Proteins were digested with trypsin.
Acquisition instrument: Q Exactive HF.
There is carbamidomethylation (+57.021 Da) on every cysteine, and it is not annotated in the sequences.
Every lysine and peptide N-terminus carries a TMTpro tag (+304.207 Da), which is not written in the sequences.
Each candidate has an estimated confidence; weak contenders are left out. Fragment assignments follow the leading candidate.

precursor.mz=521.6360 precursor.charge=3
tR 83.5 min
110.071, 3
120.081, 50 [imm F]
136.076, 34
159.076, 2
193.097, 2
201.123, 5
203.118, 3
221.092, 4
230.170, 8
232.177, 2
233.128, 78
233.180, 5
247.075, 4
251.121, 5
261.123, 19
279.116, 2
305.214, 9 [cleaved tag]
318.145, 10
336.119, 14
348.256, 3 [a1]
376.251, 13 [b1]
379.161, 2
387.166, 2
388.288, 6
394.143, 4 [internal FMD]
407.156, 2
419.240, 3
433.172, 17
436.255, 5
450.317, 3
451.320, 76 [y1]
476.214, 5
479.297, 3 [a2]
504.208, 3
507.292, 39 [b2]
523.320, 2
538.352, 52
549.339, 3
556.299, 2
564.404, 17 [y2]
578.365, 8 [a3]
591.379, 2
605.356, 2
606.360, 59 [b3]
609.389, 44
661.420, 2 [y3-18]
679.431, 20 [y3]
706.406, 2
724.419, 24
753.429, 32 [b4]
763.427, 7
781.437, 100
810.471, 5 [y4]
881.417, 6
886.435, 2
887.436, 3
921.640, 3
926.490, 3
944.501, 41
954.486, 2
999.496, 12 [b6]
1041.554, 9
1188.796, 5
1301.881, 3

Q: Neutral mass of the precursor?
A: It comes to 1561.886 Da, via (m/z − 1.00728) × 3.

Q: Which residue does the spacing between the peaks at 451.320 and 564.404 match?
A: The two peaks differ by 113.084; this matches leucine or isoleucine (L/I), residue mass 113.084.

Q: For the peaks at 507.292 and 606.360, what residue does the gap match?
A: gap=99.068; residue=valine (V); residue mass=99.068

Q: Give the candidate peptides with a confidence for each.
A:
1. AMVFMDIK - 99%

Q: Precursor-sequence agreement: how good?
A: The theoretical m/z is 521.6359, which gives an error of +0.3 ppm.

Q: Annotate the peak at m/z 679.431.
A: The ion observed at m/z 679.431 is y3. It represents the last 3 residues (DIK), charge 1+.